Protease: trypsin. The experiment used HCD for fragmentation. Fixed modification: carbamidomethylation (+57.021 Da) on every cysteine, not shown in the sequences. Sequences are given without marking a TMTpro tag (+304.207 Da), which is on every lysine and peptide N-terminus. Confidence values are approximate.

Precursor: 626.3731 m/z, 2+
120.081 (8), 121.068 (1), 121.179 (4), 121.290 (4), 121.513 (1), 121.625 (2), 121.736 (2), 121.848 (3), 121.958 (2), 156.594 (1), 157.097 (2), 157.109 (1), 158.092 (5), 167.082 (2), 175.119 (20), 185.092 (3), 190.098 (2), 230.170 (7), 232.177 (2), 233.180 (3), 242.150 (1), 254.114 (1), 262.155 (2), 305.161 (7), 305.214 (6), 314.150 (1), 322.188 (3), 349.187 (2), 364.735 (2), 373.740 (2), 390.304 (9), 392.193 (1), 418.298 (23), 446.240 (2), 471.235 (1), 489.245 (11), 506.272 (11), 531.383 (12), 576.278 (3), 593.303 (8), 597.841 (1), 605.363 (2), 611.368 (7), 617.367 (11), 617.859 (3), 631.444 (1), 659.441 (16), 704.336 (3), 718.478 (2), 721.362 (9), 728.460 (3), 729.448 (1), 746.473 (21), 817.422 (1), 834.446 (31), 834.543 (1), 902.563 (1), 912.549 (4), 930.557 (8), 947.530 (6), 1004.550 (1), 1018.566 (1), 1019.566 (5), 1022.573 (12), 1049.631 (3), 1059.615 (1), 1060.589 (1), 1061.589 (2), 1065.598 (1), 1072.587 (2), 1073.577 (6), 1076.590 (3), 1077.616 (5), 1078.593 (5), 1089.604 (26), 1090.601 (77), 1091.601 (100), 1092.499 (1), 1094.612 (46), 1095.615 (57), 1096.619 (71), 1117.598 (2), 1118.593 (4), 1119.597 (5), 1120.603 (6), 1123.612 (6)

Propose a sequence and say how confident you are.
1) ILQSPSFR [secure, 99%]

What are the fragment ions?
120.08: Imm-F; 157.11: y(1)-H2O; 158.09: y(1)-NH3; 175.12: y(1); 305.16: y(2)-NH3; 305.21: tag ion; 322.19: y(2); 390.30: a(1); 392.19: y(3)-NH3; 418.30: b(1); 489.25: y(4)-NH3; 506.27: y(4); 531.38: b(2); 576.28: y(5)-NH3; 593.30: y(5); 617.37: prec-H2O(2+); 617.86: prec-NH3(2+); 631.44: a(3); 659.44: b(3); 704.34: y(6)-NH3; 718.48: a(4); 721.36: y(6); 728.46: b(4)-H2O; 729.45: b(4)-NH3; 746.47: b(4); 817.42: y(7)-NH3; 834.45: y(7); 902.56: a(6); 912.55: b(6)-H2O; 930.56: b(6); 1059.62: b(7)-H2O

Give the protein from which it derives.
Beta-adducin (Add2, Q9QYB8), residues 57 to 64.

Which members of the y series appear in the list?
y1, y2, y4, y5, y6 and y7.